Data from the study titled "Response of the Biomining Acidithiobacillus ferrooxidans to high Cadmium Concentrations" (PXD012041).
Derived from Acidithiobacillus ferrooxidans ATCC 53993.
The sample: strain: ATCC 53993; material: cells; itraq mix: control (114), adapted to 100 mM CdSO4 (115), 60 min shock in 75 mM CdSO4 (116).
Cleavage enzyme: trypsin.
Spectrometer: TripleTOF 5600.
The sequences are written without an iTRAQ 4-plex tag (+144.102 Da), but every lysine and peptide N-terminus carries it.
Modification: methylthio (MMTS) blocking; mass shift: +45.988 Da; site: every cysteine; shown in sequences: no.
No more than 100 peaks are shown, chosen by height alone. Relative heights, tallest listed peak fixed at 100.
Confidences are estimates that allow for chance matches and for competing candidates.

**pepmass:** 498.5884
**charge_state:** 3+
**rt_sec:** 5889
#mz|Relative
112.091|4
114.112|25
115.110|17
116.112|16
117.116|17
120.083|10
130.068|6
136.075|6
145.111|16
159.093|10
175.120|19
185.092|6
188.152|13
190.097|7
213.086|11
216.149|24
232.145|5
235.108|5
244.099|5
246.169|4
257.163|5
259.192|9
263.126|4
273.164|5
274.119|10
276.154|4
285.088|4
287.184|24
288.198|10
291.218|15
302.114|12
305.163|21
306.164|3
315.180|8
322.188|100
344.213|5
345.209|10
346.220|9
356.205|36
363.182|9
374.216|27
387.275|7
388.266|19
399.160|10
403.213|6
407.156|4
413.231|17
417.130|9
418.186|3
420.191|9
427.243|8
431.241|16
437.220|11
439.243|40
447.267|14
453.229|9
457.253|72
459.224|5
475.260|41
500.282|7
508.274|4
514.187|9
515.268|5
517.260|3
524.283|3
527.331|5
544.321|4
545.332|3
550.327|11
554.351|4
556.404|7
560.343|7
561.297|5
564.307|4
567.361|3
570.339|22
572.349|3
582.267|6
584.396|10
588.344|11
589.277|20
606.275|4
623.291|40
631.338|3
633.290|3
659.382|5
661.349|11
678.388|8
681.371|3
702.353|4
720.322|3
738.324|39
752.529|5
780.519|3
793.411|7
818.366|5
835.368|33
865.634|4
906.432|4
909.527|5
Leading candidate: AASTLAPDWDFR (0.99)
Modifications: only the fixed ones; Chemical formula: C65[13C]3H100N17[15N]O20; Calculated monoisotopic mass: 1492.7432 Da; Precursor mass error: +0.1 ppm; Explained intensity: 62%; Bonds covered: 11 of 11
Labelled peaks: tag reporter at 114.112; tag reporter at 115.110; tag reporter at 116.112; tag reporter at 117.116; imm(F) at 120.083; intact tag at 145.111; imm(W) at 159.093; y1 at 175.120; PD-CO internal at 185.092; a1 at 188.152; PD internal at 213.086; b1 at 216.149; a2 at 259.192; DW-CO internal at 274.119; b2 at 287.184; DW internal at 302.114; y2-NH3 at 305.163; y2-NH3 isotope at 306.164; y2 at 322.188; a3 at 346.220; b3-H2O at 356.205; b3 at 374.216; y6++ at 418.186; y3-NH3 at 420.191; y3 at 437.220; a4 at 447.267; b4-H2O at 457.253; b4 at 475.260; b5-H2O at 570.339; b5 at 588.344; y4-NH3 at 606.275; y4 at 623.291; b6 at 659.382; y5-H2O at 720.322; y5 at 738.324; y6 at 835.368